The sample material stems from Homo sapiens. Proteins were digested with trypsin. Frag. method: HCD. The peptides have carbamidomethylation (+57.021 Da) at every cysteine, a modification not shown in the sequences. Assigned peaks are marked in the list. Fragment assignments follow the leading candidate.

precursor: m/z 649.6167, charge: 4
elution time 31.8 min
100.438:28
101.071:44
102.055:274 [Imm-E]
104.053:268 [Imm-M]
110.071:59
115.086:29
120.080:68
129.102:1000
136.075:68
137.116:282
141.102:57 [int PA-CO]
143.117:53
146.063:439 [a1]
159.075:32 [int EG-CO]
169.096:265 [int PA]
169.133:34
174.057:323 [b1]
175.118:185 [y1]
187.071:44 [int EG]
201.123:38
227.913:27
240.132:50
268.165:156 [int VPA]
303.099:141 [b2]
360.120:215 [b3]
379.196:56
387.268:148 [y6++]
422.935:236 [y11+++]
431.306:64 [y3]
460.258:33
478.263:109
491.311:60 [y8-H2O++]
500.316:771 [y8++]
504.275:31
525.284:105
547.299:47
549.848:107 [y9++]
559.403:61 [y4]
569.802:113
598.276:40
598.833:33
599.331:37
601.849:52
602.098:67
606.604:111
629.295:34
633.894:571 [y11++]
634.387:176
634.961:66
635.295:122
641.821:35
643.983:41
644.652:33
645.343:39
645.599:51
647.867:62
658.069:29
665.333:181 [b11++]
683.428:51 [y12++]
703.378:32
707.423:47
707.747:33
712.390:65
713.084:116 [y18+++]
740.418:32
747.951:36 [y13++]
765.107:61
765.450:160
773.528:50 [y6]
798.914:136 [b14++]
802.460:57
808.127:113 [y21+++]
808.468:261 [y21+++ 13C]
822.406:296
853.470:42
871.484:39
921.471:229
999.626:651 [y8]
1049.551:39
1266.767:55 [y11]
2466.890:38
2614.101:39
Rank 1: (ac)-MEGVEEKKKEVPAVPETLKKKR, very strong
Modifications: acetylation on the N-terminus
Calculated mass: 2594.4466 Da
Precursor mass error: -3.4 ppm
Explained intensity: 57%
Source protein: Large ribosomal subunit protein uL30 (RPL7, P18124)
Location: 1-22
Protein's organism: Homo sapiens
Order taken from the database: E5-K9, P12-A13, P15-E16, T17-L18